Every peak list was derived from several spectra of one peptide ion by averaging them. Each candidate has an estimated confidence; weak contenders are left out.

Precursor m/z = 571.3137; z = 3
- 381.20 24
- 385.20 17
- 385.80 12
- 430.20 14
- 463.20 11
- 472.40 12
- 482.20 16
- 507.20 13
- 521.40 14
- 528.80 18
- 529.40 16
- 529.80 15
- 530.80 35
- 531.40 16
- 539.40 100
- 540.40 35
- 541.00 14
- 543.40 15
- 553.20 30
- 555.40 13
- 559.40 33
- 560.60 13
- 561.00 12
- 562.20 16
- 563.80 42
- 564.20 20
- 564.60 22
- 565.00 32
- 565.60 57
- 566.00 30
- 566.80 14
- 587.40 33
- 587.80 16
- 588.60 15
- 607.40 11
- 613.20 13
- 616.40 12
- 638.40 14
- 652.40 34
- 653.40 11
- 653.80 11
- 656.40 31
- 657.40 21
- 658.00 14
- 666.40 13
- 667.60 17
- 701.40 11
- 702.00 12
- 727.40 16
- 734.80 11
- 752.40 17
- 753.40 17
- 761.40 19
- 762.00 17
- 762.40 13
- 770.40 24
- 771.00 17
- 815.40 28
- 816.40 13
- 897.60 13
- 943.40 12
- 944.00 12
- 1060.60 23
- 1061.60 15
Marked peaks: 381.20 [y3], 482.20 [y4], 539.40 [y5], 652.40 [y6], 815.40 [y7], 472.40 [y8 2+], 528.80 [y9 2+], 770.40 [y14 2+], 430.20 [b5], 543.40 [b6], 656.40 [b7], 385.20 [b8 2+], 897.60 [b9], 1060.60 [b10], 530.80 [b10 2+], 587.40 [b11 2+], 666.40 [b13 2+], 638.40 [b7-H2O], 565.60 [p-H2O 3+], 540.40 [y5 isotope], 653.40 [y6 isotope], 816.40 [y7 isotope], 1061.60 [b10 isotope]
Candidates:
1. TAAGEIILQYLGTSFK (confidence 99%)
Modified residues: none | Monoisotopic mass: 1710.9192 Da | Matched intensity: 46% | Cleavages seen: 10 of 15

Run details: Organism: Danio rerio. MS/MS fragmentation: CID. Fragment masses are of low resolution, good to about 0.5 m/z.